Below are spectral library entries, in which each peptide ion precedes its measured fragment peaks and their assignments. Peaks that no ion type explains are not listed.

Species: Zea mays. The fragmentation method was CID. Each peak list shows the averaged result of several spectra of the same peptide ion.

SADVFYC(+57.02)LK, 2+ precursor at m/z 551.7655
260.191,2 (y2+)
274.100,24 (b3+)
275.100,7 (b3+ isotope)
296.101,2 (int. YC(+57.02)-CO)
324.093,5 (int. YC(+57.02))
345.172,8 (a4+)
362.165,8 (int. DVF)
363.164,2 (int. DVF isotope)
373.165,6 (b4+)
402.208,2 (y3-H2O+)
420.220,24 (y3+)
471.159,13 (int. FYC(+57.02))
570.224,3 (int. VFYC(+57.02))
583.282,51 (y4+)
584.248,3 (int. FYC(+57.02)L)
730.349,100 (y5+)
829.414,39 (y6+)
944.442,61 (y7+)
1015.477,6 (y8+)
Assignment confidence: 0.99